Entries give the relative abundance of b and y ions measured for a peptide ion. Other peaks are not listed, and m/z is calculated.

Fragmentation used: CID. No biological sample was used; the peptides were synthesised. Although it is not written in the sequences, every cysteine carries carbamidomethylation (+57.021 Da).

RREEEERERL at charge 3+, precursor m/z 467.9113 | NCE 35
286.151	97	b4++
287.177	129	y4++
288.203	64	y2
313.210	226	b2
350.672	129	b5++
351.698	999	y5++
415.194	97	b6++
416.220	258	y6++
417.246	64	y3
442.252	161	b3
480.741	193	y7++
493.244	97	b7++
545.262	64	y8++
557.765	161	b8++
571.295	97	b4
623.313	97	y9++
635.816	161	b9++
700.337	161	b5

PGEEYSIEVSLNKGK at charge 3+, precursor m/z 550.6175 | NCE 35
204.134	40	y2
280.182	10	y5++
284.124	70	b3
323.698	160	y6++
332.229	60	y3
373.232	240	y7++
413.167	160	b4
437.753	120	y8++
446.272	240	y4
494.295	110	y9++
537.811	150	y10++
559.356	220	y5
576.230	120	b5
619.343	140	y11++
646.388	999	y6
663.262	300	b6
683.864	220	y12++
723.859	50	b13++
745.457	519	y7
748.386	420	y13++
752.370	50	b14++
776.346	929	b7
874.499	300	y8
905.389	430	b8
987.583	30	y9
1004.457	60	b9
1074.615	30	y10
1091.489	30	b10

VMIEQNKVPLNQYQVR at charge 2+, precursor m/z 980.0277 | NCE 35
565.309	20	y4
601.301	20	b5
693.368	20	y5
697.877	20	b12++
715.344	20	b6
743.910	20	y12++
807.411	50	y6
808.431	40	y13++
843.439	80	b7
864.973	50	y14++
920.495	20	y7
930.493	20	y15++
942.508	420	b8
1017.548	999	y8
1116.616	190	y9
1152.645	10	b10
1244.711	60	y10
1358.754	40	y11
1486.812	10	y12
1784.936	30	b15

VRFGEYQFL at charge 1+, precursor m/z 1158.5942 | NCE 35
403.245	110	b3
407.229	20	y3
460.267	90	b4
570.292	40	y4
589.309	999	b5
699.335	10	y5
752.373	240	b6
756.356	20	y6
880.431	400	b7
903.425	90	y7
1027.500	430	b8
1059.526	80	y8